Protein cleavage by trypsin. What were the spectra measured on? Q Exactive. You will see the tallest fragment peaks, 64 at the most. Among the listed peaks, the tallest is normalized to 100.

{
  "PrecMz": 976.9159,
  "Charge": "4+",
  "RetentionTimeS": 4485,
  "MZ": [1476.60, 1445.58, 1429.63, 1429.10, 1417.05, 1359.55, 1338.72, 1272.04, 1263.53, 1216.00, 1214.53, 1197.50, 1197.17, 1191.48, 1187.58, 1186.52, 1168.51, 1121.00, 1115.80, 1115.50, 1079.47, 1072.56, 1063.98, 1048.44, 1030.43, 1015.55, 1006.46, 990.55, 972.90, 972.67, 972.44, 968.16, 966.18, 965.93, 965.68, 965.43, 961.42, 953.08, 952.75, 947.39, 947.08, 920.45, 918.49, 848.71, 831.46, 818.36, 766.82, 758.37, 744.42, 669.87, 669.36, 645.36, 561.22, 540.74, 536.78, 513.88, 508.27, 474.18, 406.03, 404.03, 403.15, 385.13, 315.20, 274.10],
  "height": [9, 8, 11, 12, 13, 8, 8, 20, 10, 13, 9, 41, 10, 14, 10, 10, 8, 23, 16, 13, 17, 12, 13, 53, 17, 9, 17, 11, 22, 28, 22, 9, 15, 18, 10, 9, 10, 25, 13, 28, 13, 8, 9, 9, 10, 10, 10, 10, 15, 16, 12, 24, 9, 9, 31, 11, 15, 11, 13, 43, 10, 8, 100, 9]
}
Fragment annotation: 315.20 (y3 +PAK), 645.36 (y6 +SKD), 744.42 (y7 +V), 831.46 (y8 +S), 918.49 (y9 +S), 1015.55 (y10 +P), 508.27 (y10²⁺), 1072.56 (y11 +G), 536.78 (y11²⁺), 1187.58 (y12 +D), 920.45 (y18²⁺), 1006.46 (y20²⁺ +GD), 1063.98 (y21²⁺ +N(deam)), 1121.00 (y22²⁺ +N), 1186.52 (y23²⁺ +M), 848.71 (y25³⁺ +N(deam)G), 1429.10 (y28²⁺ +PSE), 953.08 (y28³⁺), 1115.50 (y32³⁺), 274.10 (b3 +DAS), 403.15 (b4 +E), 474.18 (b5 +A), 561.22 (b6 +S), 818.36 (b8 +KE), 947.39 (b9 +E), 1048.44 (b10 +T), 1476.60 (b14), 1359.55 (b26²⁺), 1417.05 (b27²⁺ +D), 1445.58 (b28²⁺ +G), 1197.50 (b35³⁺), 1263.53 (y25-H2O²⁺), 385.13 (b4-H2O), 1030.43 (b10-H2O), 1214.53 (b12-H2O), 972.67 (precursor-NH3⁴⁺)
Putative peptide: DASEASKEETPSEN(deam)GMNN(deam)GDHEVASEDGPSSVSKDPAK [85%]; else none of these [15%]
Mods: deamidation on N14 and deamidation on N18
Elemental formula: C155H242N44O72S
Bonds covered: 22 of 37
Neutral mass: 3903.634 Da
Order not shown by the fragments: D1-S3, K7-E8, P11-E13, G19-D20, H21-E26, S33-D35, P36-K38